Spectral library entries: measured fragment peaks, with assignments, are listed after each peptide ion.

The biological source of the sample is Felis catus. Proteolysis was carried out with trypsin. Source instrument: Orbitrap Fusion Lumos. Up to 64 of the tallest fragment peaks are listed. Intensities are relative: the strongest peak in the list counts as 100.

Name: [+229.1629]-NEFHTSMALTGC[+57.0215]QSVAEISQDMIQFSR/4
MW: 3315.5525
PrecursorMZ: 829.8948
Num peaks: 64
101.071 11 immonium Q
110.071 16 immonium H
120.081 14 immonium F
138.055 12
171.113 13 internal-VA
175.119 21 y1
197.128 14
201.086 12 internal-AE
216.098 18 internal-QS
230.170 22 intact tag
244.092 19 internal-QD
248.181 31
258.144 12 internal-SVA
262.151 17 y2
289.096 12 internal-C[+57.0215]Q
331.124 19 internal-SQD
409.219 28 y3
528.222 12
537.278 45 y4
574.284 14
574.775 26
592.608 20
592.941 25
612.380 17
630.815 27 b9++
650.362 39 y5
681.840 17
686.363 11
710.349 24
744.365 14
767.360 19
775.868 25
781.403 59 y6
785.430 11
789.868 30 b12++
798.383 26
808.893 13
853.895 17 b13++
854.395 30 b13++ iso1
875.914 12
879.903 15
888.405 76 b14-H2O++
896.430 65 y7
897.418 73 b14++
937.940 31 b15-H2O++
938.442 41 b15-H2O++ iso1
938.927 14
947.448 18
982.466 19 b16++
982.966 31 b16++ iso1
1007.466 11 y8-NH3
1024.487 36 y8
1046.979 15 b17++
1047.484 42
1094.514 15
1111.521 100 y9
1111.640 13
1147.541 30 b8
1224.603 24 y10
1261.624 15
1354.642 13
1424.679 14 y12
1854.980 11
1884.140 11
Match confidence: 0.99

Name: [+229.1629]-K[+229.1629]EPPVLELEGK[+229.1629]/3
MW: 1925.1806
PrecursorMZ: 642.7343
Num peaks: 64
101.071 6
110.071 20
175.119 15
230.170 27 intact tag
243.134 6 internal-LE
255.145 6
272.172 100
329.239 5
332.135 6
344.742 12
350.146 6
358.237 6
358.739 28 b2++
376.276 8 y1
377.239 5
407.266 29 b3++
433.298 29 y2
441.795 10
442.323 6
455.792 10 b4++
490.827 6
491.329 29
496.275 6
504.826 5
505.326 39 b5++
555.406 4
561.369 6
561.869 31 b6++
562.341 25 y3
587.424 5 b1
603.339 5
604.332 6
605.864 10 y9++
610.377 13
612.393 7
622.340 23
625.887 8
626.390 41 b7++
636.730 8 prec-H2O+++
662.325 10
675.423 20 y4
682.932 14 b8++
707.428 5
716.471 15 b2
730.410 9
735.424 16
747.451 6 b9++
804.466 18 y5
821.423 6
827.442 16
863.483 19
884.534 13
886.538 9
917.549 18 y6
934.514 5
991.542 7
1009.642 5 b5
1104.623 6
1113.667 5 y8
1126.662 5
1127.656 7
1129.668 7
1210.727 15 y9
1304.735 5
Match confidence: 0.99

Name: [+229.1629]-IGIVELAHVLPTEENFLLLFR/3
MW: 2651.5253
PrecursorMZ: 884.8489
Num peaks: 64
102.055 2 immonium E
110.071 58 immonium H
120.080 2 immonium F
175.118 4 y1
181.108 3
199.107 2 internal-PT
209.139 3 internal-HV-CO
230.170 4 intact tag
237.134 3 internal-HV
308.172 2 internal-AHV
315.260 1 a1
322.187 3 y2
332.208 4
343.254 3 b1
350.217 1 internal-HVL
371.239 5
400.275 2 b2
427.781 7
435.272 2 y3
457.193 2 internal-PTEE
463.299 4
509.835 2
513.360 9 b3
517.831 14
531.829 44 b8++
548.356 2 y4
567.366 4
571.234 2 internal-PTEEN
581.363 11 b9++
612.428 13 b4
637.905 3 b10++
661.438 2 y5
689.871 2 y11++
690.307 2
701.278 1
713.475 3 a5
718.307 3 internal-PTEENF
741.471 49 b5
808.510 3 y6
814.362 1
826.558 3 a6
854.555 37 b6
897.597 5 a7
922.550 7 y7
923.022 2 b15++
923.537 3
924.590 3
925.592 100 b7
927.443 2
944.474 1
1034.661 1 a8
1051.593 5 y8
1057.559 2
1062.649 4 b8
1161.723 2 b9
1180.638 4 y9
1281.682 5 y10
1334.699 1
1360.728 3 y11-H2O
1361.731 3 y11-H2O iso1
1378.736 65 y11
1491.819 20 y12
1590.890 5 y13
1728.942 1
Match confidence: 0.99

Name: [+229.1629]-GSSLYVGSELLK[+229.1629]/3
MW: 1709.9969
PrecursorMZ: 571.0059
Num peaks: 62
102.055 9 immonium E
102.249 3
104.053 4
110.068 2
110.071 28
110.075 6
113.310 3
113.884 3
114.216 3
114.704 5
119.932 3
120.081 12
120.407 3
121.139 3
131.372 3
133.043 5
135.863 3
136.076 32 immonium Y
136.633 4
138.145 4
138.921 4
153.079 4
153.232 4
155.081 5
175.119 14
176.873 4
178.237 33
206.886 4
226.119 6
230.170 21 intact tag
252.621 5
274.189 5
298.213 5
343.255 6
371.708 8
376.276 72 y1
414.286 6
458.282 8
461.257 12 b3
489.360 72 y2
506.282 5
563.582 5
574.341 64 b4
602.444 28 y3
605.350 13
606.353 14
619.359 5
706.388 9
707.394 11
709.408 16 a5
736.399 8
737.403 100 b5
807.465 6
808.478 6 a6
818.516 6 y5
836.471 15 b6
875.542 12 y6
893.492 9 b7
962.513 12 b8-H2O
1109.566 16 b9
1237.152 8
1405.195 6
Match confidence: 0.99

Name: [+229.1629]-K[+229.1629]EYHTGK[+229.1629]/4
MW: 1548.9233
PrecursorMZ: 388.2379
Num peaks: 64
110.071 67 immonium H
136.075 10 immonium Y
230.170 33 intact tag
280.220 9
294.217 9 b1++
301.129 5 internal-YH
311.887 3
317.202 5
327.200 9 y4-H2O++
329.869 3
330.204 37
339.536 3 b4+++
344.239 3
344.741 41
357.883 11
358.238 11
358.738 100 b2++
363.887 3
367.215 5
373.218 5 b5+++
376.275 23 y1
376.889 3
383.485 5
383.735 58 prec-H2O++++
383.985 10 prec-NH3++++
392.225 11 b6+++
408.731 3 y5-H2O++
416.240 4
418.275 4
425.771 7
426.272 73
430.302 4
432.294 4
433.296 91 y2
434.923 8
439.769 7
440.270 76 b3++
452.931 3
453.262 4
458.601 3
458.935 17
486.804 3
490.317 4
494.299 3
494.801 41
508.799 13 b4++
516.333 8 y3-H2O
534.344 38 y3
544.328 6
559.345 7
587.427 3 b1
587.833 4 b6++
596.838 3
609.338 5
653.391 3 y4-H2O
671.400 3 y4
694.413 7
697.415 3
716.470 5 b2
722.406 5
725.413 3
831.471 5
851.535 4 a3
879.527 4 b3
Match confidence: 0.99